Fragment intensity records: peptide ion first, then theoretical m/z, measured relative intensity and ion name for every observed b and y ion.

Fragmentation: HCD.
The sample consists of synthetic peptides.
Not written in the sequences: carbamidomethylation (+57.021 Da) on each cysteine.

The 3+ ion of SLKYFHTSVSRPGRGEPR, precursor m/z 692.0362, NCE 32
- 175.119 | 147 (y1)
- 201.123 | 58 (b2)
- 272.172 | 1000 (y2)
- 329.218 | 47 (b3)
- 384.709 | 42 (y7 2+)
- 439.232 | 27 (b7 2+)
- 458.236 | 54 (y4)
- 492.282 | 187 (b4)
- 506.276 | 41 (y9 2+)
- 599.326 | 90 (y11 2+)
- 639.350 | 81 (b5)
- 649.850 | 95 (y12 2+)
- 718.379 | 394 (y13 2+)
- 776.409 | 36 (b6)
- 791.914 | 509 (y14 2+)
- 873.445 | 538 (y15 2+)
- 901.968 | 583 (b16 2+)
- 937.493 | 182 (y16 2+)

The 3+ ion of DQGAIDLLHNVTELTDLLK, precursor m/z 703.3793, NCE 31
- 147.113 | 408 (y1)
- 244.093 | 341 (b2)
- 260.197 | 493 (y2)
- 372.151 | 224 (b4)
- 373.281 | 378 (y3)
- 589.356 | 455 (y5)
- 641.854 | 951 (y11 2+)
- 698.396 | 474 (y12 2+)
- 702.440 | 292 (y6)
- 754.938 | 456 (y13 2+)
- 812.451 | 1000 (y14 2+)
- 831.482 | 461 (y7)
- 981.513 | 354 (b18 2+)
- 1031.598 | 307 (y9)
- 1145.641 | 547 (y10)
- 1282.700 | 520 (y11)

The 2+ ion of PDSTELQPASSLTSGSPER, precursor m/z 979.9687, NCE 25
- 175.119 | 25 (y1)
- 213.087 | 33 (b2)
- 300.119 | 63 (b3)
- 401.167 | 38 (b4)
- 401.214 | 71 (y3)
- 488.246 | 8 (y4)
- 530.209 | 184 (b5)
- 545.268 | 33 (y5)
- 546.270 | 14 (y11 2+)
- 594.796 | 12 (y12 2+)
- 632.300 | 43 (y6)
- 643.293 | 228 (b6)
- 658.826 | 8 (y13 2+)
- 733.348 | 48 (y7)
- 771.352 | 471 (b7)
- 846.432 | 36 (y8)
- 868.405 | 19 (b8)
- 933.464 | 56 (y9)
- 939.442 | 34 (b9)
- 1020.496 | 73 (y10)
- 1026.474 | 18 (b10)
- 1091.533 | 35 (y11)
- 1188.585 | 1000 (y12)
- 1316.644 | 188 (y13)
- 1429.728 | 105 (y14)
- 1558.723 | 37 (b16)
- 1558.771 | 37 (y15)

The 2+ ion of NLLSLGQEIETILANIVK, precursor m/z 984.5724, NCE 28
- 147.113 | 63 (y1)
- 228.134 | 890 (b2)
- 341.218 | 850 (b3)
- 359.265 | 107 (y3)
- 428.250 | 430 (b4)
- 473.308 | 262 (y4)
- 544.345 | 379 (y5)
- 598.356 | 111 (b6)
- 657.429 | 511 (y6)
- 726.414 | 44 (b7)
- 770.513 | 175 (y7)
- 814.467 | 57 (y15 2+)
- 855.457 | 236 (b8)
- 871.009 | 196 (y16 2+)
- 871.561 | 365 (y8)
- 968.541 | 50 (b9)
- 1000.604 | 582 (y9)
- 1097.584 | 36 (b10)
- 1113.688 | 546 (y10)
- 1242.730 | 427 (y11)
- 1370.789 | 249 (y12)
- 1427.810 | 1000 (y13)
- 1540.895 | 277 (y14)
- 1627.927 | 412 (y15)

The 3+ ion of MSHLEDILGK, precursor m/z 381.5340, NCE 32
- 147.113 | 420 (y1)
- 159.113 | 19 (y3 2+)
- 204.134 | 1000 (y2)
- 317.218 | 564 (y3)
- 356.139 | 275 (b3)
- 430.302 | 127 (y4)
- 462.761 | 100 (y8 2+)
- 469.223 | 74 (b4)
- 470.234 | 22 (b8 2+)
- 506.277 | 81 (y9 2+)
- 545.329 | 93 (y5)
- 674.372 | 106 (y6)
- 713.292 | 216 (b6)
- 787.456 | 186 (y7)
- 826.376 | 32 (b7)

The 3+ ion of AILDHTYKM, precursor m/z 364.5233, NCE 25
- 150.058 | 205 (y1)
- 185.128 | 133 (b2)
- 278.153 | 78 (y2)
- 340.165 | 264 (y5 2+)
- 397.679 | 155 (y6 2+)
- 441.217 | 30 (y3)
- 454.221 | 1000 (y7 2+)
- 510.763 | 183 (y8 2+)
- 542.264 | 85 (y4)
- 679.323 | 114 (y5)
- 794.350 | 117 (y6)
- 907.434 | 29 (y7)

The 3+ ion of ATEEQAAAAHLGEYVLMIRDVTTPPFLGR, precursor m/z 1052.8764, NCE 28
- 173.092 | 149 (b2)
- 175.119 | 351 (y1)
- 232.140 | 41 (y2)
- 302.135 | 134 (b3)
- 431.177 | 281 (b4)
- 559.236 | 277 (b5)
- 630.273 | 401 (b6)
- 686.391 | 354 (y12 2+)
- 686.398 | 354 (y6)
- 701.310 | 370 (b7)
- 808.453 | 100 (y14 2+)
- 888.494 | 107 (y8)
- 939.519 | 242 (y16 2+)
- 980.443 | 366 (b10)
- 987.562 | 217 (y9)
- 1032.551 | 1000 (y18 2+)
- 1089.093 | 596 (y19 2+)
- 1093.527 | 247 (b11)
- 1102.589 | 88 (y10)
- 1150.549 | 276 (b12)
- 1157.622 | 915 (y20 2+)
- 1185.592 | 438 (b22 2+)
- 1193.141 | 938 (y21 2+)
- 1228.660 | 746 (y22 2+)
- 1264.178 | 704 (y23 2+)
- 1299.697 | 294 (y24 2+)
- 1363.726 | 161 (y25 2+)
- 1442.655 | 60 (b14)
- 1492.769 | 77 (y27 2+)

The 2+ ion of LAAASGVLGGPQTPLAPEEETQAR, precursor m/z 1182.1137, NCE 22
- 175.119 | 143 (y1)
- 246.156 | 113 (y2)
- 256.166 | 28 (b3)
- 327.203 | 33 (b4)
- 374.215 | 59 (y3)
- 414.235 | 27 (b5)
- 471.256 | 71 (b6)
- 475.262 | 86 (y4)
- 570.325 | 417 (b7)
- 604.305 | 56 (y5)
- 683.409 | 381 (b8)
- 733.348 | 53 (y6)
- 740.430 | 203 (b9)
- 783.892 | 23 (y14 2+)
- 797.452 | 286 (b10)
- 812.402 | 17 (y15 2+)
- 840.913 | 20 (y16 2+)
- 862.390 | 16 (y7)
- 894.504 | 11 (b11)
- 897.455 | 64 (y17 2+)
- 946.989 | 18 (y18 2+)
- 959.443 | 1000 (y8)
- 975.500 | 69 (y19 2+)
- 1019.016 | 70 (y20 2+)
- 1022.563 | 98 (b12)
- 1030.480 | 232 (y9)
- 1054.535 | 56 (y21 2+)
- 1090.053 | 51 (y22 2+)
- 1123.611 | 405 (b13)
- 1143.564 | 18 (y10)
- 1220.663 | 11 (b14)
- 1240.617 | 633 (y11)
- 1333.747 | 99 (b15)
- 1341.664 | 110 (y12)
- 1404.785 | 293 (b16)
- 1469.723 | 9 (y13)
- 1566.776 | 205 (y14)
- 1623.797 | 140 (y15)
- 1630.880 | 8 (b18)
- 1680.819 | 240 (y16)
- 1793.903 | 104 (y17)
- 1892.971 | 5 (y18)
- 1949.993 | 8 (y19)

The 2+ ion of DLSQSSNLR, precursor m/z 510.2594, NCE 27
- 175.119 | 58 (y1)
- 229.118 | 546 (b2)
- 288.203 | 36 (y2)
- 288.659 | 1 (y5 2+)
- 316.150 | 116 (b3)
- 352.688 | 46 (y6 2+)
- 396.204 | 192 (y7 2+)
- 402.246 | 52 (y3)
- 444.209 | 15 (b4)
- 452.746 | 17 (y8 2+)
- 489.278 | 232 (y4)
- 531.241 | 25 (b5)
- 576.310 | 896 (y5)
- 618.273 | 1 (b6)
- 704.369 | 355 (y6)
- 791.401 | 1000 (y7)
- 845.400 | 2 (b8)